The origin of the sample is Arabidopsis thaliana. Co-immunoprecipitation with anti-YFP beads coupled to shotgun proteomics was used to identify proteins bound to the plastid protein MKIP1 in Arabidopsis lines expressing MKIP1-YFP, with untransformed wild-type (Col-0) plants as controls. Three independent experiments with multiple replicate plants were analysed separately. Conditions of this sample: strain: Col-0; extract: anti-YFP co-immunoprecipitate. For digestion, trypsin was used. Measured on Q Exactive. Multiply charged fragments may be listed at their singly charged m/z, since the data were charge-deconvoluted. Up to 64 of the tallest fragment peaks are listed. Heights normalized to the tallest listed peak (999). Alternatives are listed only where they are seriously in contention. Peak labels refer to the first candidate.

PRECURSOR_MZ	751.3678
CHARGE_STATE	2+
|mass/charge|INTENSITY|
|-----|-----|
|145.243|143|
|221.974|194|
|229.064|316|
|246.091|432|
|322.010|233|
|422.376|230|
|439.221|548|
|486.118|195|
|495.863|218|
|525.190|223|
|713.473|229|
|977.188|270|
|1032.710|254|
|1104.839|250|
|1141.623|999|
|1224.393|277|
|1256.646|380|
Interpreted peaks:
b2-NH3: 229.06
b2: 246.09
y10: 1141.62
y11: 1256.65
Candidate sequences:
#1 NMDPEEVLLNATR, 60%
Precursor neutral mass: 1500.721 Da